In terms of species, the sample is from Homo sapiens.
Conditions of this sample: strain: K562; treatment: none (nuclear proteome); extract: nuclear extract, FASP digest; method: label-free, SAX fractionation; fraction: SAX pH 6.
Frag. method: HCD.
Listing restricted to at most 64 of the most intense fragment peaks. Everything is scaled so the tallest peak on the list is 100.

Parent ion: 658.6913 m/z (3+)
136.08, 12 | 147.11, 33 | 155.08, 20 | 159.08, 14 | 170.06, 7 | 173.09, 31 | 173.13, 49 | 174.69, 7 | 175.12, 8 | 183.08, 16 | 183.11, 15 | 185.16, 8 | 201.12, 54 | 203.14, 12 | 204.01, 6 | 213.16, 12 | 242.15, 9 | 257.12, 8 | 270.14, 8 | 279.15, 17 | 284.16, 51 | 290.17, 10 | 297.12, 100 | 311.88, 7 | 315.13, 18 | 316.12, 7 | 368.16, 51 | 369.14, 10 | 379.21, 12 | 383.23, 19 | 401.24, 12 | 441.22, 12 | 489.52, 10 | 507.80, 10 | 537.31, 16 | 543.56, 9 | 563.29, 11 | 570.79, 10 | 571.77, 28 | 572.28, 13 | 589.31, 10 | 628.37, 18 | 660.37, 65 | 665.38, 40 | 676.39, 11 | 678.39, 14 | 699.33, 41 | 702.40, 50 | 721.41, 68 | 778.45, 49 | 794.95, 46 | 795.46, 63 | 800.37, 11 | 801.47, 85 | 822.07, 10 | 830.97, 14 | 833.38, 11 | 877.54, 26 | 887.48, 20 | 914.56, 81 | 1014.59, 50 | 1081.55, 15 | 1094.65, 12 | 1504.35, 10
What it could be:
1. EANAFSVLQHVLGAGPHVK (very strong)
Elemental formula: C89H140N26O25; Calculated monoisotopic mass: 1973.0483 Da; Precursor mass error: +1.9 ppm; Matched intensity: 44%; Cleavages seen: 11 of 18; Protein's organism: Homo sapiens; Observed mass: 1973.052 Da
Explained peaks:
147.11 → y1
173.09 → a2
183.08 → b2-H2O
242.15 → internal-LGA
257.12 → internal-ANA
297.12 → b3-H2O
315.13 → b3
368.16 → b4-H2O
369.14 → b4-NH3
379.21 → internal-LQH
507.80 → y10^2
537.31 → y5
628.37 → y12^2
665.38 → y7
721.41 → y14^2
778.45 → y8
794.95 → y15^2
795.46 → y15^2+i
877.54 → y9
887.48 → y17^2
1014.59 → y10